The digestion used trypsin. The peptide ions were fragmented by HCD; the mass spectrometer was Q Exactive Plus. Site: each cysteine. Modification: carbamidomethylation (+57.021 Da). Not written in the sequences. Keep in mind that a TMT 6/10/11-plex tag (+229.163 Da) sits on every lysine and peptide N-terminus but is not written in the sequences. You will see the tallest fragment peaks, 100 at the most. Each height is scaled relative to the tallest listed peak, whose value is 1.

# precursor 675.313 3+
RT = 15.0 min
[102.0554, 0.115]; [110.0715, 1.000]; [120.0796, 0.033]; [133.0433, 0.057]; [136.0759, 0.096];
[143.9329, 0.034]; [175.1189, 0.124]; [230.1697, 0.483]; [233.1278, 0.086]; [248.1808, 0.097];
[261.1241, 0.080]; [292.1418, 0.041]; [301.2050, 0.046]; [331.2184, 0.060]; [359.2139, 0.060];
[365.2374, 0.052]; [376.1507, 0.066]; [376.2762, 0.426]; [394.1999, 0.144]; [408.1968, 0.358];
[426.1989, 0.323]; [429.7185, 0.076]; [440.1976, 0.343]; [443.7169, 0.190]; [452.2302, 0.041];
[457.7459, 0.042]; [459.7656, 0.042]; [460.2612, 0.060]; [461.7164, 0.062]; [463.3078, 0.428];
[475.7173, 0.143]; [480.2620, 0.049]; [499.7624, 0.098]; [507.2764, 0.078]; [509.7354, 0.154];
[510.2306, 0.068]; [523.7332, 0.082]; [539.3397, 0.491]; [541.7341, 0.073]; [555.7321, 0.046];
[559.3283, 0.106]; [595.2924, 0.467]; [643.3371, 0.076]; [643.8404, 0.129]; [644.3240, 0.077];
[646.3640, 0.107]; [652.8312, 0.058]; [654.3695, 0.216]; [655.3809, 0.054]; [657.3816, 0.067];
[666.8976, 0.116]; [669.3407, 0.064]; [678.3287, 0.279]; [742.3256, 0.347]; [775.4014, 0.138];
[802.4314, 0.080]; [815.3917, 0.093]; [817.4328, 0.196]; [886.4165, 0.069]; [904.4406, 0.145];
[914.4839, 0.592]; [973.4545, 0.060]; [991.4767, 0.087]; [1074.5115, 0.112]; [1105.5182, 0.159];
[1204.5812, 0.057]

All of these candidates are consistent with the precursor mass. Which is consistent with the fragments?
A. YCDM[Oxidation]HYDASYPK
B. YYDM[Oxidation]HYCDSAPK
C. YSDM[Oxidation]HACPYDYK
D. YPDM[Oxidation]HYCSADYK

Candidate C, YSDM[Oxidation]HACPYDYK. Ion matches (b and y): 1 for A, 1 for B, 13 for C and 3 for D.

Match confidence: 0.99
Annotation: imm(H) at 110.0715, y5 at 914.4839, y2 at 539.3397, whole tag at 230.1697, b3 at 595.2924, y1 at 376.2762, b4 at 742.3256, b5++ at 440.1976, b4-CH4SO at 678.3287, y3 at 654.3695, y4 at 817.4328, b6++ at 475.7173, y6 at 1074.5115, imm(Y) at 136.0759, b5-CH4SO at 815.3917, PY-CO internal at 233.1278, PY internal at 261.1241, PYD internal at 376.1507, imm(C(cam)) at 133.0433, a1 at 365.2374, b2 at 480.2620, b7++ at 555.7321, y5++ at 457.7459